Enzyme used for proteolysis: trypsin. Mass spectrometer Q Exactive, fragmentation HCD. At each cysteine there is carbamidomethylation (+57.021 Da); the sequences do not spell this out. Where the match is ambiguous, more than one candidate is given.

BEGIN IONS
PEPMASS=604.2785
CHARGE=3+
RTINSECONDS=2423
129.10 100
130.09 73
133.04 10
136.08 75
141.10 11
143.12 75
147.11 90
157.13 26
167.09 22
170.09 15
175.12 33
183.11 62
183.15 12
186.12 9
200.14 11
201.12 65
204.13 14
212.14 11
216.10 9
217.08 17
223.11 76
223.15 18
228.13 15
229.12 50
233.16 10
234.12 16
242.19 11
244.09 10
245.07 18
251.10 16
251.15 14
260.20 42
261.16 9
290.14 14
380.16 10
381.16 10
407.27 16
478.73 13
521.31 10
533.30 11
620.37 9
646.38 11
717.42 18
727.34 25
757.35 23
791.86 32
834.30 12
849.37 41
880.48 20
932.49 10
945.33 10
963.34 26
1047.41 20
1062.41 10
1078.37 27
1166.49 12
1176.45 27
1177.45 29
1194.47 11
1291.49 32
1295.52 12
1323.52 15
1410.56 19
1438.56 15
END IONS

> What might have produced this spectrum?
LDEGCTERDDVNFLK
Estimated confidence: high

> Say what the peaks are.
147.11 = y1; 260.20 = y2; 407.27 = y3; 204.13 = y3^2; 521.31 = y4; 261.16 = y4^2; 620.37 = y5; 727.34 = y12^2; 791.86 = y13^2; 849.37 = y14^2; 229.12 = b2; 129.10 = y1-H2O; 130.09 = y1-NH3; 242.19 = y2-H2O; 201.12 = a2; 133.04 = C(cam) immonium

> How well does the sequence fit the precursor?
Computed m/z 604.2807, giving -3.7 ppm error.

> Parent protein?
Fumarate reductase flavoprotein subunit (frdA, P00363), residues 536 to 550.